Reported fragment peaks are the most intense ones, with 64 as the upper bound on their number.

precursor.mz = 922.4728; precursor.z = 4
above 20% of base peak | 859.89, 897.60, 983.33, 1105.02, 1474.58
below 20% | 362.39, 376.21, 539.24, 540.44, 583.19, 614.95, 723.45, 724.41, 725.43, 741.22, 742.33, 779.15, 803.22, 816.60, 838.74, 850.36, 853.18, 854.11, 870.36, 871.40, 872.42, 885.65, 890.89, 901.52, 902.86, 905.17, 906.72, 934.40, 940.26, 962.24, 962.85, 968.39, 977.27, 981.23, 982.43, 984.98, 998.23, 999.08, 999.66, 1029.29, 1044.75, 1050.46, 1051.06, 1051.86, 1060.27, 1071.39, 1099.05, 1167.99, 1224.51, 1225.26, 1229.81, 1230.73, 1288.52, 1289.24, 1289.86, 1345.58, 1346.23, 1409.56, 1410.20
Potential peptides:
  (tmt)-LRPEM(ox)LQDLRENTEFSELELQEW(ox)YK(tmt), 0.70
Measured neutral mass: 3685.862 Da
Annotation: y1 +K(tmt) 376.21, y2 +Y 539.24, y3 +W(ox) 741.22, y4 +E 870.36, y19+++ 901.52, b5 872.42, b18+++ 816.60, b19+++ +E 859.89, b22+++ +LQE 983.33, y3-H2O 723.45, b6-NH3 968.39, b15-H2O++ or b23+++ 1050.46, y2 13C 540.44, y3 13C 742.33, y4 13C 871.40

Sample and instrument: Organism(s): Mus musculus. Conditions of this sample: strain: C57BL/6J background; material: hippocampus; time: postnatal day 20; extract: total proteome (phospho-enrichment flow-through), high-pH reversed-phase fraction; tmt mix: 5 control and 5 Ndr1/2 double knockout hippocampi; fraction: high-pH fraction 4. The protease here was trypsin. Note that the data were acquired on Orbitrap Eclipse with CID fragmentation. Fragment tolerance: 0.5 m/z.